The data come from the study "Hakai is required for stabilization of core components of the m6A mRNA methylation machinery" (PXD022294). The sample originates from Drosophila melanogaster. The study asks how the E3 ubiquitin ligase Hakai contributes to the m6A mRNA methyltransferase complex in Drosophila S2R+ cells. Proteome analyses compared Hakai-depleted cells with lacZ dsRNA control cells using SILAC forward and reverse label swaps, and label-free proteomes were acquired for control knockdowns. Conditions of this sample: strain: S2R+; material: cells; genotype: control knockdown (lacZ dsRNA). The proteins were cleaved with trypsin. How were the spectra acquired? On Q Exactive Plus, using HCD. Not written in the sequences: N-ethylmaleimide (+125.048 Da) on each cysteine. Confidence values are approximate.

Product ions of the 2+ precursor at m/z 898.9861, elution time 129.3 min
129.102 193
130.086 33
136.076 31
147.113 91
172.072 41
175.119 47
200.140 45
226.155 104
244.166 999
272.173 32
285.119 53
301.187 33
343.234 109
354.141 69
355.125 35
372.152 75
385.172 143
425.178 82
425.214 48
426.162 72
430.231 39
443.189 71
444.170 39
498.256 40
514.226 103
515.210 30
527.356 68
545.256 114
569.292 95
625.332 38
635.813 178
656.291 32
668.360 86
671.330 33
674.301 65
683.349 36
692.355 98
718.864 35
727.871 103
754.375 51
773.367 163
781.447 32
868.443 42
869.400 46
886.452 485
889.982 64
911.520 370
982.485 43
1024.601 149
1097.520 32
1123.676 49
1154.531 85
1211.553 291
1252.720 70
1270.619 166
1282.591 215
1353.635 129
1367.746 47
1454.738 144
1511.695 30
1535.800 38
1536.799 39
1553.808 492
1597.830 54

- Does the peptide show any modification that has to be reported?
  No, none.

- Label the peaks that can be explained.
  y1: 147.113
y2: 244.166
y3: 343.234
y5: 527.356
y9: 911.520
y10: 1024.601
y11: 1123.676
y12: 1252.720
y13: 1367.746
y15: 1597.830
b2: 200.140
b3: 301.187
b4: 430.231
b5: 545.256
b6: 674.301
b7: 773.367
b8: 886.452
b12: 1270.619
b12^2: 635.813
b13^2: 692.355
b14: 1454.738
b14^2: 727.871
b15: 1553.808
y1-H2O: 129.102
y1-NH3: 130.086
y2-H2O: 226.155
b6-H2O: 656.291
b8-H2O: 868.443
b11-H2O^2: 569.292
b13-H2O^2: 683.349
b14-H2O^2: 718.864
b15-H2O: 1535.800
prec-H2O^2: 889.982
internal PTAD: 385.172
internal PTADL: 498.256
b15-H2O isotope: 1536.799

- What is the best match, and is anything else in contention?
  * KATEDEVLPTADLAVPK (confidence 0.99)